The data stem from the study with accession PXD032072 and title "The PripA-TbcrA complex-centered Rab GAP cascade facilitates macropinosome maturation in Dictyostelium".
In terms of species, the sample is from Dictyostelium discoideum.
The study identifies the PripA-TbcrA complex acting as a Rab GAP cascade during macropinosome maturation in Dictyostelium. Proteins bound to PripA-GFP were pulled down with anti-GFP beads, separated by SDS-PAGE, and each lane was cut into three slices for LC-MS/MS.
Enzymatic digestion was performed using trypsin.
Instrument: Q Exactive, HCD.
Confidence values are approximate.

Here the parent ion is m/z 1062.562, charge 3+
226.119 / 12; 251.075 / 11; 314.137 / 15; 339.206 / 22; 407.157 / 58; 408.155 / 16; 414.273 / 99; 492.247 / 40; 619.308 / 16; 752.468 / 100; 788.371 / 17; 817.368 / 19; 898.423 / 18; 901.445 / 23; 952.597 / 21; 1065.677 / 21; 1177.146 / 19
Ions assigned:
m/z 226.119: int QP
m/z 314.137: int PTD
m/z 339.206: int PLQ
m/z 407.157: b4
m/z 414.273: y4
m/z 619.308: b6
m/z 752.468: y7
m/z 817.368: b8-NH3
m/z 952.597: y9
m/z 1065.677: y10
Candidates:
- FGSDIVNTFDIAHYNPTDIISLPLQPLGK	weak
Neutral mass: 3184.664 Da